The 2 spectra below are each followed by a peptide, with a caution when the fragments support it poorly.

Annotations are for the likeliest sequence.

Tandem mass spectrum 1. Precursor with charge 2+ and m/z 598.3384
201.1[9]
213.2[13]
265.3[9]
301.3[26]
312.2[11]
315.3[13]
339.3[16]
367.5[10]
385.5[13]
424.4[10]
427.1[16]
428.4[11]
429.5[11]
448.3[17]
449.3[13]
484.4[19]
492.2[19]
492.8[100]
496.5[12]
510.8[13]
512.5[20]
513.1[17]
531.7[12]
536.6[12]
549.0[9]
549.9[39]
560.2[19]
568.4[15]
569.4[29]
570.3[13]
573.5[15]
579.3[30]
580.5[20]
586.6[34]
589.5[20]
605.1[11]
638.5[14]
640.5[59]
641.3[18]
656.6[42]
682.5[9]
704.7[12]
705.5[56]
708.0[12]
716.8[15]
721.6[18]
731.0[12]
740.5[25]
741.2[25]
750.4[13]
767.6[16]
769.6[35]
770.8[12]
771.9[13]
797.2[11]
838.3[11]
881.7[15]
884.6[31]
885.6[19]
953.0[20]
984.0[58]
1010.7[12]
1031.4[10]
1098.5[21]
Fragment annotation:
  301.3 y3 +GPK
  656.6 y6 +NLK
  769.6 y7 +L
  385.5 y7^2
  884.6 y8 +D
  984.0 y9 +V
  492.8 y9^2
  549.9 y10^2 +D
  213.2 b2 +PD
  312.2 b3 +V
  427.1 b4 +D
  767.6 b7 +LNL
  750.4 b7-NH3
  589.5 precursor-H2O^2
  770.8 y7+i
  885.6 y8+i
Top hit: PDVDLNLKGPK
How sure: 99%
Calculated mass: 1194.6608 Da
Neutral mass: 1194.662 Da

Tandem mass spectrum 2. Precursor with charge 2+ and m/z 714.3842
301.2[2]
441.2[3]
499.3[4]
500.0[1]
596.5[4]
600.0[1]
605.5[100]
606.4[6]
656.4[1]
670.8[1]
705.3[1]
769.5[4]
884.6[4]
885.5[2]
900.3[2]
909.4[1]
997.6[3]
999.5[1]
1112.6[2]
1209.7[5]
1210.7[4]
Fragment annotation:
  301.2 y3 +GPK
  656.4 y6 +NLK
  769.5 y7 +L
  884.6 y8 +D
  997.6 y9 +I
  499.3 y9^2
  1112.6 y10 +D
  1209.7 y11 +P
  605.5 y11^2
  999.5 b9
  596.5 y11-H2O^2
  885.5 y8+i
  1210.7 y11+i
Top hit: SMPDIDLNLKGPK
How sure: 50%
Close rivals: SMPDLDLNLKGPK 50%
Mass alone cannot separate the I and L versions.
Neutral mass: 1426.754 Da

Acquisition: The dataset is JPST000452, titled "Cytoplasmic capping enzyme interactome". Material from Homo sapiens was analysed. The study maps the interaction partners of the cytoplasmic capping enzyme in human cells. Two approaches are used: formaldehyde crosslinking with pull-down of tagged capping enzyme versus an EGFP control, and proximity-dependent biotinylation (BioID) with a BirA-capping enzyme fusion versus BirA alone. Experimental condition: treatment: bait BirA-cytoplasmic capping enzyme fusion. Digestion of the proteins employed trypsin. Spectra from LTQ Orbitrap Elite. The fragment scans are low resolution (about ±0.5 m/z).